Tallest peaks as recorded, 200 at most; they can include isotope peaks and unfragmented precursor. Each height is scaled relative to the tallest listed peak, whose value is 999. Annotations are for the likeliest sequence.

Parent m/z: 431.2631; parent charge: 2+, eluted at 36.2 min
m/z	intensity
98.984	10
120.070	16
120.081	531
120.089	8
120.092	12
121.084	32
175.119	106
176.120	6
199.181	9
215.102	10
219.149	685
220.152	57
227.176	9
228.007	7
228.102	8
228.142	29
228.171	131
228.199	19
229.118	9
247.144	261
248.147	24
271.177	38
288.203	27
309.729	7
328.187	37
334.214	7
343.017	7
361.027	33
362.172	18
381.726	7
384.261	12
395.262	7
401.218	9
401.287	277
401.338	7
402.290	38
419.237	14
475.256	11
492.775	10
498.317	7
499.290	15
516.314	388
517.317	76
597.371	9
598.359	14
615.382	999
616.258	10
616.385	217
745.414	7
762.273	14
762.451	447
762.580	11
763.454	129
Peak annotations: 120.081 is imm. F, 121.084 is imm. F isotope, 175.119 is y1, 176.120 is y1 isotope, 199.181 is internal LI-CO, 215.102 is internal VD, 219.149 is a2, 220.152 is a2 isotope, 227.176 is internal LI, 229.118 is internal DL, 247.144 is b2, 248.147 is b2 isotope, 271.177 is y2-NH3, 288.203 is y2, 328.187 is internal VDL, 362.172 is internal FVD, 381.726 is y6 2+, 384.261 is y3-NH3, 401.287 is y3, 402.290 is y3 isotope, 475.256 is internal FVDL, 499.290 is y4-NH3, 516.314 is y4, 517.317 is y4 isotope, 597.371 is y5-H2O, 598.359 is y5-NH3, 615.382 is y5, 616.385 is y5 isotope, 762.451 is y6, 763.454 is y6 isotope
Likeliest peptide: VFVDLIR (confident, 99%)
Mods: none; Elemental formula: C41H68N10O10; Calculated monoisotopic mass: 860.5120 Da; Intensity explained: 92%; Cleavages seen: 6 of 6; Precursor neutral mass: 860.512 Da

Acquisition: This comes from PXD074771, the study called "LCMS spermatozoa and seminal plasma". The sample derives from Equus caballus. Ejaculates separated into seminal plasma and sperm pellet; proteins digested and analysed by Vanquish nanoLC with Orbitrap Exploris 240 in DDA mode; Sequest HT search against horse UniProt proteome, 1% FDR. Experimental condition: material: spermatozoa (semen pellet). Digestion enzyme: trypsin. The spectra were recorded with HCD fragmentation.